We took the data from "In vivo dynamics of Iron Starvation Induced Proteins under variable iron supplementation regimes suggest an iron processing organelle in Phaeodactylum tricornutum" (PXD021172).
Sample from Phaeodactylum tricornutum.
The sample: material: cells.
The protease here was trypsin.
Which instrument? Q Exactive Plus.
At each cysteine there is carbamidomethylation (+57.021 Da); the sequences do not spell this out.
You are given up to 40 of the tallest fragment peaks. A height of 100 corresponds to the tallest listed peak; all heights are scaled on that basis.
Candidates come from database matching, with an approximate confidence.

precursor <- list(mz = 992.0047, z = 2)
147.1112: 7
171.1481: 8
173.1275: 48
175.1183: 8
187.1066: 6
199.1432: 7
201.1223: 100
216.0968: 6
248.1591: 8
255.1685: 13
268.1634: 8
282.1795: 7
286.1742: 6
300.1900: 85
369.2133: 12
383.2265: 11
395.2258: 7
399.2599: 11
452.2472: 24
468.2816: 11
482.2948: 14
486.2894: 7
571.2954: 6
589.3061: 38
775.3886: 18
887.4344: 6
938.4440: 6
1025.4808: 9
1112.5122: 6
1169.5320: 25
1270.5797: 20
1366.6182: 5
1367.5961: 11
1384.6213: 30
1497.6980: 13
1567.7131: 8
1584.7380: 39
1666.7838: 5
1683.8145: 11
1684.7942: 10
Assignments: y_1 147.1112 | y_2 248.1591 | y_3 395.2258 | y_4 452.2472 | y_5 589.3061 | y_6 775.3886 | y_7 938.4440 | y_8 1025.4808 | y_9 1112.5122 | y_10 1169.5320 | y_11 1270.5797 | y_12 1384.6213 | y_13 1497.6980 | y_14 1584.7380 | y_15 1683.8145 | b_2 201.1223 | b_3 300.1900 | b_4 399.2599 | b_5 486.2894 | y_5-H2O 571.2954 | y_12-H2O 1366.6182 | y_12-NH3 1367.5961 | y_14-NH3 1567.7131 | y_15-NH3 1666.7838 | b_3-H2O 282.1795 | b_5-H2O 468.2816 | a_2 173.1275 | int VV-CO 171.1481 | int VS 187.1066 | int VV 199.1432 | int NT 216.0968 | int VVS-H2O 268.1634 | int VVS 286.1742
Candidate sequences:
* SLVVSLNTGSSYWHGFTK - very strong, 99%
Formula: C91H135N23O27
Intensity explained: 89%
Bonds covered: 16 of 17
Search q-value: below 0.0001
Measured neutral mass: 1981.995 Da
Order taken from the database: S1-L2